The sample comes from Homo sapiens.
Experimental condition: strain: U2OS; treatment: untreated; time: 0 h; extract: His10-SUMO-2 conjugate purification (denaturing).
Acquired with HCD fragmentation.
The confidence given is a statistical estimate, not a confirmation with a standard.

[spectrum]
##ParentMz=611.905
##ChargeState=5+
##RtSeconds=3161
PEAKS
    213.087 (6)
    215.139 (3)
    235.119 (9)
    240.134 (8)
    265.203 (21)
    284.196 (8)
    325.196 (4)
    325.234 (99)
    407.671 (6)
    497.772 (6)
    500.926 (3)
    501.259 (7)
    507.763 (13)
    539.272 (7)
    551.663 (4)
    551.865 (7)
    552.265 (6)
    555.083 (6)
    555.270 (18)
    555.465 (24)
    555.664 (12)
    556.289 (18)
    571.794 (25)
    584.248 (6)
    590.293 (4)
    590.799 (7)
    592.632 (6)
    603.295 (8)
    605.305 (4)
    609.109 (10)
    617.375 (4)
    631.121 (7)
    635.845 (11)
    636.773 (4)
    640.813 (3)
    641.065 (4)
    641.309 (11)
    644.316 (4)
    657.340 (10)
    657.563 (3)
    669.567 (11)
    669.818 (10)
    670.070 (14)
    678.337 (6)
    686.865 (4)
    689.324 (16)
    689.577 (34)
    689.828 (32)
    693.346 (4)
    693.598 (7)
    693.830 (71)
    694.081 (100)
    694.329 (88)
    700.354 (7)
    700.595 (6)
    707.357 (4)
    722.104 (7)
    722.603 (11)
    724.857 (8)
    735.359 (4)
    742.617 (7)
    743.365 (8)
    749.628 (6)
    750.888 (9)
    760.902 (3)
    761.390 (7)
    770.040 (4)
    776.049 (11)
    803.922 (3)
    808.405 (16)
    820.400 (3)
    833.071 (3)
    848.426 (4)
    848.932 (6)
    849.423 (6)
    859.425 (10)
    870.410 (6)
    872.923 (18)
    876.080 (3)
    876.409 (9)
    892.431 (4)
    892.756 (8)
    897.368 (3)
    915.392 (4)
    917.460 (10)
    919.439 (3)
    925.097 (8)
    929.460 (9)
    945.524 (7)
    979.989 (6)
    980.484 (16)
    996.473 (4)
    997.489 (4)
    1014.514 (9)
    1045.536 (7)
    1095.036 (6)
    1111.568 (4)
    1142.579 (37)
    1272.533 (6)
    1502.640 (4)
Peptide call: GLLPDSFHTETLEDTEKPSVNERPSEK (0.99)
Modifications: none | Formula: C131H207N35O49 | Theoretical neutral mass: 3054.4782 Da | Share of listed intensity explained: 19% | Backbone bonds with an ion: 14 of 26 | Precursor neutral mass: 3054.489 Da | Order not shown by the fragments: G1-L3, D5-F7, T9-E10, S19-V20, N21-K27
Peak labels: 1142.579 y10, 571.794 y10++, 872.923 y15++, 555.270 y24^5, 808.405 y14++, 776.049 y20+++, 635.845 y11++, 859.425 y7, 750.888 y13++, 929.460 y16++, 284.196 b3, 700.354 y12++, 1045.536 y9, 539.272 y14+++, 979.989 y17++, 849.423 b8-H2O, 1095.036 y19++, 997.489 b18-NH3++, 892.431 y23+++, 500.926 y13+++